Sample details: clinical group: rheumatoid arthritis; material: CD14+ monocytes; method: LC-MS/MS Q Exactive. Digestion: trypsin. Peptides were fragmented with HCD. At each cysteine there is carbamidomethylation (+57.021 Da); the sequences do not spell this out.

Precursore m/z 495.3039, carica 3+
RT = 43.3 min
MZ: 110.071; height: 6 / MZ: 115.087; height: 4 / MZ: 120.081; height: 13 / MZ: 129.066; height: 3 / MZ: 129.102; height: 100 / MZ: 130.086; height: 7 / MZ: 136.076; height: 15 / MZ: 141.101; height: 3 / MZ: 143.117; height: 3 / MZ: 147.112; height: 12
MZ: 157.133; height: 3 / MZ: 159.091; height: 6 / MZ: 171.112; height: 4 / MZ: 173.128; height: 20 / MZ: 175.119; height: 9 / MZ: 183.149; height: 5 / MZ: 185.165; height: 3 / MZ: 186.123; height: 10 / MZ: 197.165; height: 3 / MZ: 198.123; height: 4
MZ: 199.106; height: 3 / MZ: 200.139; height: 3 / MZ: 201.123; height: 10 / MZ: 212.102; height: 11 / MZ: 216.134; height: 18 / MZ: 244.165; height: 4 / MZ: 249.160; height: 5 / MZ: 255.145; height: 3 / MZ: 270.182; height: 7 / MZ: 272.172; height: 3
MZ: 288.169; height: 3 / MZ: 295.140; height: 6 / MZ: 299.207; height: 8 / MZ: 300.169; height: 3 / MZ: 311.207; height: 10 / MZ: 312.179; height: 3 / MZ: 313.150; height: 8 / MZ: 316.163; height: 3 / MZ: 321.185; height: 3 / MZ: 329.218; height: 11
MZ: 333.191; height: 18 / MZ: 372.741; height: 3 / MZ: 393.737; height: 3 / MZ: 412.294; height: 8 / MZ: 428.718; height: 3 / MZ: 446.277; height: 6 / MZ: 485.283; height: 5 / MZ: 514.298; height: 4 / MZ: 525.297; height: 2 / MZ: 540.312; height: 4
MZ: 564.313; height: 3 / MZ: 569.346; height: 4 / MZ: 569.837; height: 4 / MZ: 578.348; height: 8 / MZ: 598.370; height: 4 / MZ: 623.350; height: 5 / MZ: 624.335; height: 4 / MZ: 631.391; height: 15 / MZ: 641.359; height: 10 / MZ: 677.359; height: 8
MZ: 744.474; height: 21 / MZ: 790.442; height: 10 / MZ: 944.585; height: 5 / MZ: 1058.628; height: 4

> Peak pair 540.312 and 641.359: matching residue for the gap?
Gap: 101.047 | Match: threonine (T) | Residue mass: 101.048

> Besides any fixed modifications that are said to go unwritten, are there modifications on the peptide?
No, none to report.

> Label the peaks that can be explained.
147.112 → y1 +K
333.191 → y2 +W
446.277 → y3 +I
631.391 → y5 +GK
744.474 → y6 +L
372.741 → y6^2
944.585 → y8 +TV
1058.628 → y9 +N
578.348 → y10^2 +P
216.134 → b2 +SK
329.218 → b3 +L
540.312 → b5 +PN
641.359 → b6 +T
321.185 → b6^2
129.102 → y1-H2O
130.086 → y1-NH3
316.163 → y2-NH3
569.346 → y10-H2O^2
569.837 → y10-NH3^2
198.123 → b2-H2O
199.106 → b2-NH3
311.207 → b3-H2O
623.350 → b6-H2O
624.335 → b6-NH3
312.179 → b6-H2O^2
270.182 → int. VLG
295.140 → int. PNT-H2O
299.207 → int. LGK
313.150 → int. PNT
485.283 → int. GKIW
159.091 → W immonium

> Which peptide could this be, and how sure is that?
SKLPNTVLGKIWK
Match confidence: 0.99

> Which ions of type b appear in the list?
b2, b3, b5 and b6.

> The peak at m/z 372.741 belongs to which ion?
For m/z 372.741, the assignment is y6^2: the last 6 residues (LGKIWK), charge 2+.

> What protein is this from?
EH domain-containing protein 1 (EHD1, Q9H4M9), residues 474 to 486.

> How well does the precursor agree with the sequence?
The deviation from the calculated m/z of 495.3047 is -1.6 ppm.